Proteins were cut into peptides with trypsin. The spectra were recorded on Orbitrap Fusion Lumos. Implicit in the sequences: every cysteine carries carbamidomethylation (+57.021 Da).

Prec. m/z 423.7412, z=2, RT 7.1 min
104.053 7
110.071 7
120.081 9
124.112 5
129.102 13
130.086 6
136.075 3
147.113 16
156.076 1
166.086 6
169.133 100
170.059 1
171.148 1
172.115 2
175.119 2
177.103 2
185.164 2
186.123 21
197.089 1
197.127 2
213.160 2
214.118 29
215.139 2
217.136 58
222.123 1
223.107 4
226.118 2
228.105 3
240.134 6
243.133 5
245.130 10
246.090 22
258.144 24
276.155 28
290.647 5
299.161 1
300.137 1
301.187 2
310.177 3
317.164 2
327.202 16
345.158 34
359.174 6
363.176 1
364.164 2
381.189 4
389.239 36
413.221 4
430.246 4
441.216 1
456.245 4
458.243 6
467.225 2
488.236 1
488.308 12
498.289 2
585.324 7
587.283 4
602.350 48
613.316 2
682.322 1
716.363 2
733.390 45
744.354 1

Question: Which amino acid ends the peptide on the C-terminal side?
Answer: The residue is lysine (K).

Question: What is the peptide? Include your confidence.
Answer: LMNVIEK (confidence 99%)

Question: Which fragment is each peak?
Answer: immonium M at 104.053; y1-H2O at 129.102; y1-NH3 at 130.086; y1 at 147.113; int(VI-CO) at 185.164; int(NV-CO) at 186.123; int(VI) at 213.160; int(NV) at 214.118; int(IE-CO) at 215.139; a2 at 217.136; int(IE) at 243.133; b2 at 245.130; int(MN) at 246.090; y2-H2O at 258.144; y2 at 276.155; int(NVI) at 327.202; int(MNV) at 345.158; b3 at 359.174; y3 at 389.239; a4 at 430.246; b4-NH3 at 441.216; int(NVIE) at 456.245; b4 at 458.243; y4 at 488.308; y5-NH3 at 585.324; y5 at 602.350; y6-NH3 at 716.363; y6 at 733.390

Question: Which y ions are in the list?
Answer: y1, y2, y3, y4, y5 and y6.